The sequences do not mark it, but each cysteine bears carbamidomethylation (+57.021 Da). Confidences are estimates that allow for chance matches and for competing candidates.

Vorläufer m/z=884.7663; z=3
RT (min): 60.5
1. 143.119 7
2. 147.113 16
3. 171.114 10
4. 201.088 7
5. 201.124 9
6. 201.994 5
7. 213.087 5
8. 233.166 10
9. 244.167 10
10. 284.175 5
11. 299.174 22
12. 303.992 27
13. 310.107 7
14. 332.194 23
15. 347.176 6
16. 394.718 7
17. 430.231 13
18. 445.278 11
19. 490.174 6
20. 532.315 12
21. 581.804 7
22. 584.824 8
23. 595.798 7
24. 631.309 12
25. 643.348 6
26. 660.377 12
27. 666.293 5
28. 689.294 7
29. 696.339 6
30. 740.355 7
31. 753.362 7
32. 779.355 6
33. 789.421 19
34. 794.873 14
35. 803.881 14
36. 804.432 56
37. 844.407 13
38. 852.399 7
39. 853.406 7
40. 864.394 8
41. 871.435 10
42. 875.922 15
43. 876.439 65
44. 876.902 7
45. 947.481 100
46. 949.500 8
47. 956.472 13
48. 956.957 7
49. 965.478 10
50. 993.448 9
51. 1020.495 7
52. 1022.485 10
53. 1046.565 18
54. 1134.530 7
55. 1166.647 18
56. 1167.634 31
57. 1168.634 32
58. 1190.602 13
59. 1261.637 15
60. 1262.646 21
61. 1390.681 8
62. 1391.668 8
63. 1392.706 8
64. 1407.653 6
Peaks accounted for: y1 at 147.113, y3 at 332.194, y4 at 445.278, y5 at 532.315, y6 at 660.377, y7 at 789.421, y8 at 876.439, y9 at 947.481, y10 at 1046.565, y12 at 1262.646, y13 at 1391.668, y13(2+) at 696.339, y17(2+) at 844.407, b2 at 171.114, b3 at 299.174, b9 at 965.478, b10 at 1022.485, b12 at 1190.602, b12(2+) at 595.798, b13 at 1261.637, b13(2+) at 631.309, b14 at 1390.681, b15(2+) at 753.362, b16(2+) at 803.881, b17(2+) at 853.406, y6-NH3 at 643.348, b16-H2O(2+) at 794.873, a2 at 143.119, internal AE at 201.088, internal TV at 201.124
Putative IDs:
1. GLQVDLHSDGPAAEDTVASEQSLGQK [99%]
Modifications: none; Formula: C110H178N32O44; Cleavages seen: 17 of 25; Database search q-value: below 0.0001; From protein: DNA replication licensing factor MCM4 (MCM4, A0AAA9S1P6); Observed mass: 2651.277 Da

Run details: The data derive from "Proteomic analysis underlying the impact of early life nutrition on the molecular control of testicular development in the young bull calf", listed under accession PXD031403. The material is from Bos taurus. Experimental condition: material: testes parenchyma. Peptides were generated by digestion with trypsin. Which instrument and fragmentation? Q Exactive and HCD.